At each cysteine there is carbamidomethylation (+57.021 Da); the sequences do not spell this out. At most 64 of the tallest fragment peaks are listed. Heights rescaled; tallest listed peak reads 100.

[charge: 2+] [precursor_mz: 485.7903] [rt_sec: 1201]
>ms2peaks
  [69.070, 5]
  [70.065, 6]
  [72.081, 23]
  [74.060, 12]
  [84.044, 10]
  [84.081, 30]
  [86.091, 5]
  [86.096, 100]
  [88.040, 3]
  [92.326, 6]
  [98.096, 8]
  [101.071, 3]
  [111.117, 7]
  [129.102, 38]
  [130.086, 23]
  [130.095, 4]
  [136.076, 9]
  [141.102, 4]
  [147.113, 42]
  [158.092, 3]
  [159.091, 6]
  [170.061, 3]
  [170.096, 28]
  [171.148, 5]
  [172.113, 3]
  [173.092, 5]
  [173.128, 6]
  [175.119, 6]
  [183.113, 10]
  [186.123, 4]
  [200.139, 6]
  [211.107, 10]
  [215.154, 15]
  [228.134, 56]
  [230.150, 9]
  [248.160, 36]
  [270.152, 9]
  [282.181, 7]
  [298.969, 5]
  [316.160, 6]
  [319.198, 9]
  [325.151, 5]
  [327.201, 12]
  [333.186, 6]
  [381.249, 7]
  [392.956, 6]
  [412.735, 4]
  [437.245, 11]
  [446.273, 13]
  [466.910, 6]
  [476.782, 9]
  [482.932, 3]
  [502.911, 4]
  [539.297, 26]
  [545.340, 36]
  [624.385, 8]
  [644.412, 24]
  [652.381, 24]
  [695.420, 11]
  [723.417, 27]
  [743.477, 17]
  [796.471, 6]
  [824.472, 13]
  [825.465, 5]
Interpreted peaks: imm(P) at 70.065 | imm(V) at 72.081 | imm(T) at 74.060 | imm(E-H2O) at 84.044 | imm(K-NH3) at 84.081 | imm(L/I) at 86.096 | y1-H2O+ at 129.102 | y1-NH3+ at 130.086 | y1+ at 147.113 | internal AT at 173.092 | y2-H2O+ at 230.150 | y2+ at 248.160 | b5++ at 270.152 | y3+ at 319.198 | b8++ at 412.735 | prec-H2O++ at 476.782 | b5+ at 539.297 | a6+ at 624.385 | b6+ at 652.381 | a7+ at 695.420 | b7+ at 723.417 | a8+ at 796.471 | b8+ at 824.472
Top candidate: GRVPELATK
Reliability: 80%
Could also be: none
Observed mass: 969.566 Da
Likely also present: LNVVVISAR [z=2] - y1+ at 175.119 | b2+ at 228.134 | b3+ at 327.201 | y4+ at 446.273 | y5+ at 545.340 | y6+ at 644.412 | y7+ at 743.477

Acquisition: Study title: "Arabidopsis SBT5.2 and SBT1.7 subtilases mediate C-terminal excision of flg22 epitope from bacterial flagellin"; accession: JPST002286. The study sought Arabidopsis apoplastic proteases that cleave bacterial flagellin at the C-terminus of the flg22 epitope. Proteins secreted into submerged culture medium were separated by native two-dimensional electrophoresis, active gel pieces were found with a fluorescence-quenching substrate and identified by in-gel digestion proteomics. Flagellin digests made with medium from wild-type and subtilase mutant plants were compared, and the leaf apoplast proteome was compared with the submerged culture medium proteome. Proteolysis was carried out with trypsin. The peptide ions were fragmented by HCD; the mass spectrometer was Q Exactive.